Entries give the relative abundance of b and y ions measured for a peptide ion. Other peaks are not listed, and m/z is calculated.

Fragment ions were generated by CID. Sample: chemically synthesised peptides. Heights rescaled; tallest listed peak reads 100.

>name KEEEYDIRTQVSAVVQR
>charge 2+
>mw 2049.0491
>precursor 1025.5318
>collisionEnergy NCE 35
# mass,Rel. Int.,label
987.558,23.52,y9
961.484,22.83,y16^2
938.476,3.23,b16^2
907.404,3.86,b7
896.963,43.77,y15^2
886.510,7.31,y8
874.447,3.57,b15^2
832.442,23.23,y14^2
824.912,1.84,b14^2
794.320,33.79,b6
775.378,1.37,b13^2
767.920,21.24,y13^2
758.452,5.89,y7
696.344,1.49,b11^2
686.389,3.04,y12^2
679.293,2.63,b5
659.383,7.21,y6
646.810,2.07,b10^2
628.875,100.00,y11^2
572.352,5.13,y5
572.333,5.13,y10^2
532.256,0.26,b8^2
516.230,0.55,b4
501.314,2.41,y4
443.759,0.32,y8^2
402.246,1.26,y3
387.187,0.40,b3
303.178,1.73,y2

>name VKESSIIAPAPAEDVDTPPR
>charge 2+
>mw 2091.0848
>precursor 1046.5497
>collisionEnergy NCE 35
# mass,Rel. Int.,label
1917.980,0.41,b19
1864.929,0.30,y18
1820.928,0.30,b18
1735.886,1.37,y17
1723.875,3.52,b17
1648.854,1.63,y16
1622.827,13.70,b16
1561.822,3.23,y15
1507.800,0.81,b15
1448.738,27.76,y14
1408.732,4.20,b14
1335.654,44.04,y13
1293.705,1.36,b13
1264.617,100.00,y12
1167.564,3.96,y11
1164.662,0.52,b12
1096.527,11.66,y10
1093.625,0.75,b11
999.474,0.81,y9
996.572,8.96,b10
959.494,0.26,b19^2
928.437,1.43,y8
925.535,1.76,b9
868.447,1.96,y17^2
862.441,0.80,b17^2
828.483,43.77,b8
824.931,0.29,y16^2
811.917,1.35,b16^2
799.394,2.02,y7
781.415,1.21,y15^2
757.445,16.15,b7
754.404,0.28,b15^2
684.367,3.36,y6
668.331,1.75,y13^2
644.361,7.44,b6
585.299,0.64,y5
584.286,0.97,y11^2
548.767,0.35,y10^2
547.316,0.44,b11^2
531.277,1.31,b5
470.272,12.39,y4
444.245,0.51,b4
369.224,3.02,y3
357.213,0.29,b3

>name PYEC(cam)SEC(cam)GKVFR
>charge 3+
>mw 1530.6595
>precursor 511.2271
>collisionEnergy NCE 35
# mass,Rel. Int.,label
1142.508,0.32,y9
1111.418,0.24,b9
983.323,1.03,b8
982.477,2.07,y8
926.302,0.82,b7
895.445,1.11,y7
766.403,6.41,y6
766.271,6.41,b6
717.811,81.35,y11^2
679.281,1.85,b11^2
637.229,14.76,b5
636.279,100.00,y10^2
606.372,7.44,y5
605.747,1.44,b10^2
571.758,33.64,y9^2
550.197,4.53,b4
549.351,3.15,y4
491.742,12.13,y8^2
448.226,3.61,y7^2
421.256,9.25,y3
390.166,6.96,b3
383.705,11.03,y6^2
322.187,5.51,y2
303.690,1.21,y5^2
275.179,1.39,y4^2
261.123,10.30,b2
211.132,0.39,y3^2
175.119,2.34,y1

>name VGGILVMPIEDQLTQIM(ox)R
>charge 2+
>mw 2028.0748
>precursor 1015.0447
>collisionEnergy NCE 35
# mass,Rel. Int.,label
1854.970,2.07,b17
1707.935,1.73,b16
1702.887,2.33,y14
1594.851,2.61,b15
1589.803,10.57,y13
1490.734,45.19,y12
1466.792,2.65,b14
1365.745,4.30,b13
1359.694,100.00,y11
1262.641,1.86,y10
1252.661,2.37,b12
1149.557,8.42,y9
1124.602,2.17,b11
1020.514,0.69,y8
965.510,2.88,y17^2
937.000,1.12,y16^2
908.489,0.65,y15^2
905.487,6.83,y7
880.532,4.20,b9
851.947,8.43,y14^2
795.405,2.11,y13^2
777.429,3.41,y6
767.448,1.61,b8
745.871,6.57,y12^2
680.350,3.39,y11^2
670.396,24.00,b7
664.345,7.27,y5
575.282,2.05,y9^2
563.297,4.91,y4
539.355,11.78,b6
440.287,9.75,b5
435.238,3.46,y3
327.203,2.02,b4
322.154,0.85,y2

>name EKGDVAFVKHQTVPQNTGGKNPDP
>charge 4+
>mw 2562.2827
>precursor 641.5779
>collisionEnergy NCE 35
# mass,Rel. Int.,label
1439.764,0.31,b13
1223.601,0.10,y12
1124.533,1.14,y11
1111.589,0.11,b10
1027.480,1.70,y10
997.508,0.40,b19^2
982.503,0.16,y18^2
974.531,1.53,b9
940.487,0.94,b17^2
899.422,5.76,y9
889.963,10.30,b16^2
859.434,0.60,y16^2
846.436,2.41,b8
832.941,15.38,b15^2
816.747,100.00,b23^3
795.387,1.45,y15^2
785.379,12.99,y8
769.389,10.92,y22^3
768.912,10.92,b14^2
750.382,1.01,y21^3
747.367,2.67,b7
746.054,4.58,b21^3
720.386,47.36,b13^2
708.039,0.91,b20^3
684.331,48.56,y7
679.017,0.14,y19^3
665.341,0.64,b19^3
662.828,0.25,y13^2
655.338,2.18,y18^3
646.334,0.50,b18^3
627.327,50.44,b17^3
627.310,50.44,y6
620.328,5.89,b11^2
600.299,6.01,b6
593.644,12.93,b16^3
573.292,1.03,y16^3
570.288,6.01,y5
562.770,23.94,y11^2
556.298,7.52,b10^2
555.630,11.30,b15^3
530.594,1.44,y15^3
529.262,1.40,b5
514.244,17.14,y10^2
512.944,4.76,b14^3
480.593,1.29,b13^3
450.215,0.91,y9^2
447.570,1.10,b12^3
442.193,2.40,y4
430.193,1.49,b4
413.888,0.56,b11^3
393.193,2.81,y8^2
374.187,0.30,b7^2
371.201,0.33,b10^3
342.669,0.51,y7^2
328.150,1.51,y3
315.166,0.19,b3
314.158,0.82,y6^2
265.134,0.22,b5^2
258.145,0.31,b2
231.098,1.25,y2

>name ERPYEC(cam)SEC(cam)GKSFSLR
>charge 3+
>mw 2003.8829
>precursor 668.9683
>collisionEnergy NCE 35
# mass,Rel. Int.,label
1622.694,0.17,y13
1459.630,0.54,y12
1396.562,0.85,b11
1330.588,1.52,y11
1268.467,11.07,b10
1211.446,8.38,b9
1170.557,4.03,y10
1083.525,7.07,y9
1051.415,35.53,b8
954.483,28.69,y8
938.427,3.19,y15^2
922.372,13.36,b7
915.893,2.56,b15^2
860.377,100.00,y14^2
859.351,3.07,b14^2
835.340,12.81,b6
815.835,2.99,b13^2
811.851,5.17,y13^2
794.452,43.51,y7
742.301,4.46,b12^2
737.430,13.84,y6
730.319,10.26,y12^2
698.785,4.19,b11^2
675.310,12.83,b5
609.336,98.81,y5
606.226,6.62,b9^2
585.782,8.87,y10^2
546.267,9.81,b4
542.266,4.72,y9^2
526.211,5.38,b8^2
522.303,22.87,y4
477.745,53.86,y8^2
461.690,3.36,b7^2
418.174,1.84,b6^2
397.730,3.98,y7^2
383.204,0.98,b3
375.235,8.92,y3
369.219,3.66,y6^2
338.158,1.52,b5^2
305.171,0.44,y5^2
288.203,2.82,y2
286.151,11.53,b2

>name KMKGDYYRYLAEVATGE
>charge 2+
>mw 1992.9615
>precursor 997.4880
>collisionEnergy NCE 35
# mass,Rel. Int.,label
952.462,7.68,y9
933.441,42.80,y16^2
923.961,100.00,b16^2
895.451,35.23,b15^2
886.413,15.67,b7
867.920,23.14,y15^2
844.927,36.33,b14^2
809.408,39.62,b13^2
789.399,2.19,y8
775.362,4.79,y13^2
759.874,20.26,b12^2
723.349,4.61,b6
695.353,6.46,b11^2
676.315,4.57,y7
636.317,2.82,y11^2
605.278,2.35,y6
603.292,3.89,b9^2
560.286,6.40,b5
476.235,2.67,y5
445.259,1.34,b4
388.238,1.52,b3
377.167,0.99,y4
306.130,0.63,y3

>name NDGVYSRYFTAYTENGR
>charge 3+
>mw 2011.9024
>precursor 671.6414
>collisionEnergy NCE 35
# mass,Rel. Int.,label
1538.691,0.36,b13
1437.643,0.64,b12
1274.580,4.50,b11
1221.553,0.15,y10
1203.543,1.65,b10
1102.495,4.44,b9
1058.490,2.42,y9
955.427,5.82,b8
949.937,2.50,y16^2
919.903,0.77,b16^2
911.422,16.08,y8
891.392,4.90,b15^2
863.913,6.18,y14^2
834.370,6.16,b14^2
814.379,100.00,y13^2
810.374,15.64,y7
792.363,5.02,b7
769.849,32.54,b13^2
739.337,41.33,y6
732.847,5.83,y12^2
719.325,26.66,b12^2
689.331,3.29,y11^2
637.794,24.32,b11^2
636.262,4.60,b6
611.280,2.48,y10^2
602.275,24.78,b10^2
576.274,37.94,y5
551.751,18.14,b9^2
549.230,6.71,b5
529.749,4.88,y9^2
478.217,2.12,b8^2
475.226,27.39,y4
456.215,7.57,y8^2
405.691,2.34,y7^2
396.685,3.79,b7^2
386.167,28.64,b4
370.172,2.80,y6^2
346.183,6.82,y3
287.099,16.31,b3
232.140,1.27,y2
230.077,11.68,b2

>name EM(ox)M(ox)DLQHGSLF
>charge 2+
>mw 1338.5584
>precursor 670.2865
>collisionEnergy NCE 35
# mass,Rel. Int.,label
1174.487,3.58,b10
1063.488,11.91,y9
1061.403,12.59,b9
974.371,1.59,b8
917.349,7.20,b7
916.452,11.79,y8
801.425,9.51,y7
780.290,6.68,b6
688.341,8.04,y6
652.232,100.00,b5
587.747,70.02,b10^2
560.283,26.29,y5
539.148,3.72,b4
532.247,10.71,y9^2
531.205,22.25,b9^2
459.178,4.87,b7^2
424.121,8.54,b3
423.224,5.56,y4
401.216,1.04,y7^2
366.202,1.17,y3
280.645,0.21,y5^2
279.170,26.17,y2
277.085,15.71,b2

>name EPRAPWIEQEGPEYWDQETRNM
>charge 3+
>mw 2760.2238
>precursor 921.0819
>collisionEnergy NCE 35
# mass,Rel. Int.,label
1983.887,0.20,b16
1911.781,1.32,y15
1868.860,0.19,b15
1782.739,1.20,y14
1682.781,2.08,b14
1654.680,6.40,y13
1525.638,24.94,y12
1519.718,3.55,b13
1468.616,18.36,y11
1390.675,1.26,b12
1371.563,4.15,y10
1316.598,5.37,y21^2
1306.594,27.39,b21^2
1293.622,26.10,b11
1249.572,100.00,b20^2
1242.521,42.43,y9
1236.601,28.81,b10
1190.021,9.19,y19^2
1171.522,35.25,b19^2
1154.502,24.80,y18^2
1120.998,33.13,b18^2
1107.558,16.91,b9
1105.976,1.71,y17^2
1079.458,81.45,y8
1056.477,28.12,b17^2
1012.936,26.44,y16^2
992.447,18.65,b16^2
979.500,22.94,b8
956.394,35.60,y15^2
934.934,42.07,b15^2
893.378,91.11,y7
891.873,25.54,y14^2
850.457,36.16,b7
841.894,39.18,b14^2
827.844,46.70,y13^2
778.351,37.82,y6
763.322,73.10,y12^2
760.362,21.35,b13^2
737.373,12.60,b6
734.812,71.73,y11^2
695.841,2.55,b12^2
686.285,2.65,y10^2
650.293,30.10,y5
647.315,13.21,b11^2
621.764,11.23,y9^2
618.804,22.84,b10^2
554.283,5.04,b9^2
551.294,0.92,b5
540.232,7.97,y8^2
521.250,33.81,y4
490.253,1.45,b8^2
454.241,4.82,b4
447.193,3.30,y7^2
420.202,26.15,y3
383.204,2.42,b3
369.190,2.71,b6^2
264.101,3.59,y2

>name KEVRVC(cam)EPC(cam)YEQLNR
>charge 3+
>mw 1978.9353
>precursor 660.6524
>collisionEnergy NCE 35
# mass,Rel. Int.,label
1467.635,0.21,y11
1450.645,0.30,b11
1368.567,0.19,y10
1321.603,1.58,b10
1208.536,1.35,y9
1158.539,0.22,b9
1079.494,25.73,y8
998.509,0.83,b8
982.441,6.62,y7
926.427,100.00,y14^2
903.419,8.60,b14^2
901.456,29.15,b7
861.906,45.63,y13^2
846.398,3.55,b13^2
822.410,30.49,y6
812.372,5.67,y12^2
789.856,7.17,b12^2
772.413,3.98,b6
734.321,1.97,y11^2
725.826,8.83,b11^2
684.787,1.02,y10^2
612.383,3.35,b5
579.773,18.91,b9^2
540.251,52.39,y8^2
530.305,24.26,y4
513.314,4.89,b4
499.758,4.96,b8^2
451.232,9.55,b7^2
411.709,1.84,y6^2
402.246,10.45,y3
357.213,0.63,b3
330.177,0.23,y5^2
306.695,0.86,b5^2
289.162,3.57,y2
265.656,0.44,y4^2
258.145,5.24,b2
257.161,0.11,b4^2

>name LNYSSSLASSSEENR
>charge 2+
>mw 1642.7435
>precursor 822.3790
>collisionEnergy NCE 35
# mass,Rel. Int.,label
1469.639,3.34,b14
1416.624,9.88,y13
1355.596,5.78,b13
1253.560,20.53,y12
1226.554,2.62,b12
1166.528,24.69,y11
1097.511,3.71,b11
1079.496,37.92,y10
1010.479,4.69,b10
992.464,32.93,y9
923.447,12.49,b9
879.380,100.00,y8
836.415,14.36,b8
808.343,99.51,y7
765.378,26.17,b7
721.311,46.36,y6
708.815,35.50,y13^2
652.294,4.06,b6
634.279,38.60,y5
627.284,1.67,y12^2
583.768,1.39,y11^2
565.262,2.84,b5
547.247,24.27,y4
540.252,0.25,y10^2
478.230,6.11,b4
440.194,0.22,y8^2
418.204,10.28,y3
391.198,6.92,b3
289.162,7.54,y2

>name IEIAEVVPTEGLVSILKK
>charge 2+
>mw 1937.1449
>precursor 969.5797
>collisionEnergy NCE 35
# mass,Rel. Int.,label
1792.047,0.58,b17
1696.026,0.46,y16
1663.952,0.70,b16
1582.941,1.49,y15
1550.868,0.78,b15
1511.904,3.43,y14
1437.784,0.81,b14
1382.862,10.14,y13
1350.751,1.70,b13
1283.793,35.28,y12
1251.683,1.60,b12
1184.725,100.00,y11
1138.599,0.84,b11
1087.672,2.58,y10
1081.578,1.40,b10
986.624,1.21,y9
952.535,10.10,b9
896.527,0.96,b17^2
857.582,6.95,y8
851.487,1.26,b8
848.516,5.71,y16^2
800.560,1.19,y7
791.974,5.04,y15^2
756.456,2.23,y14^2
754.435,9.89,b7
691.935,1.00,y13^2
687.476,1.72,y6
655.366,14.43,b6
642.400,3.22,y12^2
592.866,2.40,y11^2
588.408,2.97,y5
556.298,3.21,b5
544.340,0.39,y10^2
501.376,1.15,y4
427.255,1.27,b4
388.292,1.78,y3
356.218,1.35,b3
275.208,0.02,y2